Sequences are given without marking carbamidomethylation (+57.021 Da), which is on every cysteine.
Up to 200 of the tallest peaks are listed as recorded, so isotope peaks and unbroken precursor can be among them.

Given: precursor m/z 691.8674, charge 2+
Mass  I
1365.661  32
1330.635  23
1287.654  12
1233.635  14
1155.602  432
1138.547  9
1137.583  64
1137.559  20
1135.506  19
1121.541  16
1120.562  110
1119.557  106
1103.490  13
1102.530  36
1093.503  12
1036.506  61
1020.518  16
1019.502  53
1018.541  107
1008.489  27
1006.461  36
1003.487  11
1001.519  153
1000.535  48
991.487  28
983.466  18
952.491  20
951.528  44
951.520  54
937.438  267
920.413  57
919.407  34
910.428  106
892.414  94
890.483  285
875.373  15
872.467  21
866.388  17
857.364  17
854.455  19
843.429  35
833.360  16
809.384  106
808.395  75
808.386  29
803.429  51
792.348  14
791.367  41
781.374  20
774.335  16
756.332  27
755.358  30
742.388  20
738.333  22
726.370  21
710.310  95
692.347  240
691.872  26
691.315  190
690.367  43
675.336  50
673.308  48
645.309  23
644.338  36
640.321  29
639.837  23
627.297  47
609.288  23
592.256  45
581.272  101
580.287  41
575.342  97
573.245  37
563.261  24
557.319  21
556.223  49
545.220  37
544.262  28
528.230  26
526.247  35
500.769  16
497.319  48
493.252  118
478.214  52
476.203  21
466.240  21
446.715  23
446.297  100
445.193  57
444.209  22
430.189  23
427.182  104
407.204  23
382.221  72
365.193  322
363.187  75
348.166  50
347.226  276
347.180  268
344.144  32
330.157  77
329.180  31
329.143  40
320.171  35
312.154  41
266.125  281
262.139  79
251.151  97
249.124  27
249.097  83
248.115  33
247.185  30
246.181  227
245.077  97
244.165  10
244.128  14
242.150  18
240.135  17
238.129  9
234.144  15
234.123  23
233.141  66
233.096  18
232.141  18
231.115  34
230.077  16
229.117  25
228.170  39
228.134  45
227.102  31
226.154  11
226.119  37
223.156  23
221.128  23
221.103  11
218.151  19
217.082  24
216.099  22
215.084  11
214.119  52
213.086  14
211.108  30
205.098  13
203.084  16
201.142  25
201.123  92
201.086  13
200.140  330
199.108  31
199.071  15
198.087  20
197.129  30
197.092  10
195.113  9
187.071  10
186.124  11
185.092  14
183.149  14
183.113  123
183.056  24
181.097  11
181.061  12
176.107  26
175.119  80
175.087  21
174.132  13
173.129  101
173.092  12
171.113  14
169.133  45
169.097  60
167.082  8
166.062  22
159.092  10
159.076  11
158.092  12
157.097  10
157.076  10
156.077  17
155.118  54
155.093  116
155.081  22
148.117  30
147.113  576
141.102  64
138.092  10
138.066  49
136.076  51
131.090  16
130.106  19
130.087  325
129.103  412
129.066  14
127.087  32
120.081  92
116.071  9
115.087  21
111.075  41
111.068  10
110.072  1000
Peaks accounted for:
147.113 → y1+ +K
246.181 → y2+ +V
347.226 → y3+ +T
446.297 → y4+ +V
575.342 → y5+ +E
890.483 → y8+ +SLD
1018.541 → y9+ +Q
1155.602 → y10+ +H
228.134 → b2+ +NL
365.193 → b3+ +H
493.252 → b4+ +Q
580.287 → b5+ +S
808.395 → b7+ +LD
937.438 → b8+ +E
1036.506 → b9+ +V
1137.559 → b10+ +T
129.103 → y1-H2O+
130.087 → y1-NH3+
228.170 → y2-H2O+
872.467 → y8-H2O+
1000.535 → y9-H2O+
1001.519 → y9-NH3+
500.769 → y9-H2O++
1137.583 → y10-H2O+
211.108 → b2-NH3+
347.180 → b3-H2O+
348.166 → b3-NH3+
563.261 → b5-NH3+
791.367 → b7-NH3+
920.413 → b8-NH3+
200.140 → a2+
691.872 → precursor++
173.129 → SL-CO internal
183.113 → SL-H2O internal
198.087 → QS-H2O internal
201.123 → SL internal
216.099 → QS internal
217.082 → DE-CO internal
223.156 → LH-CO internal
229.117 → LD internal
238.129 → HQ-CO internal
245.077 → DE internal
251.151 → LH internal
266.125 → HQ internal
329.180 → QSL internal
344.144 → DEV internal
444.209 → QSLD internal
445.193 → SLDE internal
466.240 → LHQS internal
110.072 → H immonium
111.075 → H immonium M+1
130.106 → y1-H2O+ M+1
131.090 → y1-NH3+ M+1
148.117 → y1+ M+1
174.132 → SL-CO internal M+1
201.142 → a2+ M+1
247.185 → y2+ M+1
Putative IDs:
  NLHQSLDEVTVK: 99%
Mods: none
Calculated mass: 1381.7201 Da
Bond coverage: 9 of 11
Precursor neutral mass: 1381.720 Da

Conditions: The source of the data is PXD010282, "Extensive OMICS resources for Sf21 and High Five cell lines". The study's record names Spodoptera frugiperda and Trichoplusia ni. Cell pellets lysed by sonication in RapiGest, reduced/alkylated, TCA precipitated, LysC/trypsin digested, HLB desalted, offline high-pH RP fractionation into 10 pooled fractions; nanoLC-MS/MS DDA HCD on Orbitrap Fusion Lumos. Conditions of this sample: strain: Sf21; material: cells; extract: tryptic peptides, high pH reversed-phase prefractionated; method: MaxQuant Andromeda peak list, HCD FTMS. Proteins were cut into peptides with trypsin. Where isotope peaks gave a fragment's charge, it was converted to its singly charged m/z.